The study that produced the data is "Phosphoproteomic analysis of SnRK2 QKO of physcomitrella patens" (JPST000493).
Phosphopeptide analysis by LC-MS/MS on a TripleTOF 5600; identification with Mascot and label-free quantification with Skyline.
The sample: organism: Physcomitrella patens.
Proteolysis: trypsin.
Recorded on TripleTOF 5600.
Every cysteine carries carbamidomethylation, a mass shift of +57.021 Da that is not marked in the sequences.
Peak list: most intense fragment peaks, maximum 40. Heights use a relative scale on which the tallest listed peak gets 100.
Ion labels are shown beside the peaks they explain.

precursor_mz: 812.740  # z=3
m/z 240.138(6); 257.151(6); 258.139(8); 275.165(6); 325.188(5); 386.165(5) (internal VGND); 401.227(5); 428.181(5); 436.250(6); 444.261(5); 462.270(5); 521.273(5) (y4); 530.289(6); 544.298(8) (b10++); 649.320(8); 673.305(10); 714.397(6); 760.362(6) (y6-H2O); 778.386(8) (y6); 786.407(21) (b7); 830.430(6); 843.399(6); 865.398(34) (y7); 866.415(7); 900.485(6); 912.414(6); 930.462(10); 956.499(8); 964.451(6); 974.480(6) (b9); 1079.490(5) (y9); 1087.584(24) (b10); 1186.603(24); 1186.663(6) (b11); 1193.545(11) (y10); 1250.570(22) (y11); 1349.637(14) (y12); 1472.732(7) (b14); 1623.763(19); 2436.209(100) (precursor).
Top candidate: RKDGSELSTIVGNDVSEQM[Oxidation]VQK (confidence 90%)
Modifications: oxidation on M19 | Formula: C99H170N30O39S | Share of listed intensity explained: 60% | Bond coverage: 10 of 21 | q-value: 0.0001 | Measured neutral mass: 2435.198 Da | Residues the ladder does not order: R1-L7, S8-T9, E17-Q18, M19-K22